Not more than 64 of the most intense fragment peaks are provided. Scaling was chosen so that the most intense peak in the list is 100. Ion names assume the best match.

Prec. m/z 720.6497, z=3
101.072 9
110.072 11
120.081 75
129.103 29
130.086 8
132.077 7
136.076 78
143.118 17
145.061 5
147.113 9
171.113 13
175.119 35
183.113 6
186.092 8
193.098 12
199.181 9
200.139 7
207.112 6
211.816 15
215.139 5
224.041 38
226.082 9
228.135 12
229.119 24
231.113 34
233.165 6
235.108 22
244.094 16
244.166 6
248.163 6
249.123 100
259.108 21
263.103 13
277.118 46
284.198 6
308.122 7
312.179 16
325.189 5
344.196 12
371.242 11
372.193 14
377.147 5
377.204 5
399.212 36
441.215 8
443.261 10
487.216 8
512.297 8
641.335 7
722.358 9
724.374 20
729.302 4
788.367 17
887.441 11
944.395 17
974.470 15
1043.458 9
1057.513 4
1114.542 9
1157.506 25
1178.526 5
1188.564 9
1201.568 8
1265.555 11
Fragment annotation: 249.123 = a2, 120.081 = imm(F), 277.118 = b2, 399.212 = y3, 175.119 = y1, 229.119 = int. ID, 235.108 = int. DF-CO, 259.108 = b2-H2O, 724.374 = y6-CH4SO, 788.367 = y6, 244.094 = int. NE, 312.179 = y2, 974.470 = y8, 372.193 = b3-H2O, 263.103 = int. DF, 887.441 = y7, 1265.555 = y11, 110.072 = imm(H), 226.082 = int. NE-H2O, 512.297 = y4, 1201.568 = y11-CH4SO, 487.216 = b4-H2O, 641.335 = y5, 377.147 = int. DFN, 1178.526 = y10, 145.061 = int. SG, 1057.513 = y9-CH4SO
Sequences that fit:
* EFIDFNESGM[Oxidation]SVM[Oxidation]ELSHR, confident
Modified residues: oxidation on M10 and oxidation on M13
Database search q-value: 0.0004
From protein: Phosphoserine aminotransferase (serC, P80862)
Protein positions: 25-42
Organism: Bacillus subtilis
Order taken from the database: E1-F2, I3-E7, G9-M10

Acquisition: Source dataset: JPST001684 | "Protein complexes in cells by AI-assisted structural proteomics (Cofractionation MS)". Sample origin: Bacillus subtilis subsp. subtilis str. 168. Conditions of this sample: strain: 168. The proteins underwent trypsin digestion. Instrument for these spectra: Q Exactive.